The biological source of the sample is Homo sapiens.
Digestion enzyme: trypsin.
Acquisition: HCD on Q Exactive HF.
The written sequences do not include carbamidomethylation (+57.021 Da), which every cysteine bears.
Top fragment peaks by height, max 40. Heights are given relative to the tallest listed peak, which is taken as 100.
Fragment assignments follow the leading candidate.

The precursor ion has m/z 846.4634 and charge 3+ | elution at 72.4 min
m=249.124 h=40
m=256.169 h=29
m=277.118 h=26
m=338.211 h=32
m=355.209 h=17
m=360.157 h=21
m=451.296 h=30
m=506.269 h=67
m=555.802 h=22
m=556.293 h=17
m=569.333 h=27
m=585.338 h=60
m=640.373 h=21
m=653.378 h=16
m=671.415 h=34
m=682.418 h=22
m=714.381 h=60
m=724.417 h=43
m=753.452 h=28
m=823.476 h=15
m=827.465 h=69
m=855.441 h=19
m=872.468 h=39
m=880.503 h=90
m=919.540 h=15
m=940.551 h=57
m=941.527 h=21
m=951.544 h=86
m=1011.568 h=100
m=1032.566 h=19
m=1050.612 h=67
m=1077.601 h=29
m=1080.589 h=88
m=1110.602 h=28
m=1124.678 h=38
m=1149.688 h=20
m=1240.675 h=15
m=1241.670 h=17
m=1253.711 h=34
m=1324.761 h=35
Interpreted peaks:
y3 +AHK	355.209
y6 +NAL	653.378
y7 +A	724.417
y8 +V	823.476
y9 +G	880.503
y10 +A	951.544
y11 +V	1050.612
y12 +V	1149.688
y21^2	1080.589
b2 +EF	277.118
b3-H2O	360.157
a2	249.124
internal ALA	256.169
Best candidate: EFTPPVQAAYQK[Formyl]VVAGVANALAHK
Reliability: very low
Close rivals: none
Measured neutral mass: 2536.368 Da